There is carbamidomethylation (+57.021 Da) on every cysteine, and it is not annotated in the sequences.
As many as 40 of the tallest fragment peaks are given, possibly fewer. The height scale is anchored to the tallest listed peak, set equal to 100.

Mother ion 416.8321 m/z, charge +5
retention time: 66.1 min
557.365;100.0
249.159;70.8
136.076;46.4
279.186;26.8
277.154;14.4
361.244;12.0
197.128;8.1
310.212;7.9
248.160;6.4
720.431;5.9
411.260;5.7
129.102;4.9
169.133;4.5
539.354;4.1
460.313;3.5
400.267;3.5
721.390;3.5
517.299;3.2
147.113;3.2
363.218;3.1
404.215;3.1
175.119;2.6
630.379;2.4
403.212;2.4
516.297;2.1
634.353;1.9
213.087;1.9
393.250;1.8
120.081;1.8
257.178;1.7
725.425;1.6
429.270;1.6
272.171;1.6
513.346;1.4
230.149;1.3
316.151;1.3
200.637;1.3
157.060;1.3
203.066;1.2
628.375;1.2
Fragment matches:
175.119: y(1)
400.267: y(3)
200.637: y(3) 2+
513.346: y(4)
257.178: y(4) 2+
628.375: y(5)
725.425: y(6)
363.218: y(6) 2+
120.081: immonium F
136.076: immonium Y
Proposed peptide: KPDQHFKPYLTPDLPKR (probable)
Calculated monoisotopic mass: 2079.1265 Da
Precursor error: -1.2 ppm
Share of listed intensity explained: 17%
Cleavages seen: 5 of 16
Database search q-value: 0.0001
Organism: Mus musculus
Neutral mass: 2079.124 Da
Apparently also in the isolation window: LYPVLTK (2+, m/z 417.26): y(1) 147.113, y(2) 248.160, b(2) 277.154, y(3) 361.244, y(4) 460.313, y(5) 557.365, y(6) 720.431

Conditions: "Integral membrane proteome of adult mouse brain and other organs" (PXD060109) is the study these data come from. Species sampled: Mus musculus. Proteolysis: trypsin.